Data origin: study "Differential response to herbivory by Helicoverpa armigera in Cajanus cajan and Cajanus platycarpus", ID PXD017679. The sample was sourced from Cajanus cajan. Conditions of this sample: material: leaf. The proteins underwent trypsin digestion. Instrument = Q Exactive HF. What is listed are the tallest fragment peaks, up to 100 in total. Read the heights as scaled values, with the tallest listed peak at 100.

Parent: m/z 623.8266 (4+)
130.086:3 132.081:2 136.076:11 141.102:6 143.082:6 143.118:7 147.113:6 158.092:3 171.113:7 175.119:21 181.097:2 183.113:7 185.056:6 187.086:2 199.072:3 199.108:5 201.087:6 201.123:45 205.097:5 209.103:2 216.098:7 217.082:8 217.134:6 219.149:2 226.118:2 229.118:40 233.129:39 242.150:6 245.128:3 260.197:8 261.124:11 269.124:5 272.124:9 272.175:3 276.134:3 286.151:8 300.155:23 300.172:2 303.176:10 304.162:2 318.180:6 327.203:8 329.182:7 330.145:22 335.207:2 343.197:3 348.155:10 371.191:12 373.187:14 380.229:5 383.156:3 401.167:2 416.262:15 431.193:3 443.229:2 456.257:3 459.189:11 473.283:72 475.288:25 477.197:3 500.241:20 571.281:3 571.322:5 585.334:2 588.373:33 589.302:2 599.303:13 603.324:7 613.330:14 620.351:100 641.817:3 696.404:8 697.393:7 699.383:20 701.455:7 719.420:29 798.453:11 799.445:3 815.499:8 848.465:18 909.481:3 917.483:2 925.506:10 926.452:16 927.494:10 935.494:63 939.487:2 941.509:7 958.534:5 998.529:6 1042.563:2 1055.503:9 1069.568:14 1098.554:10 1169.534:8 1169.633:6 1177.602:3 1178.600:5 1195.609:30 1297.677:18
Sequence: VEAAEVKPTPFQPYSEVFGLQR 99%
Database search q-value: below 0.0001
Neutral mass: 2491.277 Da
Order taken from the database: V1-E2, E5-V6, K7-T9, P10-Q12
Explained peaks: 136.076 Imm-Y; 143.082 AA internal; 143.118 GL-CO internal; 158.092 y1-NH3; 171.113 GL internal; 175.119 y1; 181.097 PT-H2O internal; 199.072 SE-H2O internal; 199.108 PT internal; 201.087 EA internal; 201.123 a2; 205.097 FG internal; 217.082 SE internal; 217.134 PF-CO internal; 226.118 QP internal; 229.118 b2; 233.129 PY-CO internal; 242.150 LQ internal; 245.128 PF internal; 261.124 PY internal; 272.124 EAA internal; 276.134 FQ internal; 286.151 y2-NH3; 300.155 b3; 303.176 y2; 318.180 FGL internal; 327.203 KPT internal; 330.145 PYS-H2O internal; 343.197 a4; 348.155 PYS internal; 371.191 b4; 373.187 PFQ internal; 401.167 EAAE internal; 416.262 y3; 443.229 PTPF internal; 456.257 y4-NH3; 473.283 y4; 477.197 PYSE internal; 589.302 y10-H2O(2+); 599.303 b6; 603.324 y5-NH3; 620.351 y5; 719.420 y6; 848.465 y7; 917.483 y8-H2O; 925.506 b9; 935.494 y8; 1098.554 y9; 1177.602 y10-H2O; 1195.609 y10; 1297.677 b12
Apparently also in the isolation window: DDLRLPTDENLLSQIK [z=3] - 147.113 y1; 260.197 y2; 475.288 y4; 588.373 y5; 613.330 b5; 701.455 y6; 815.499 y7; 926.452 b8; 1055.503 b9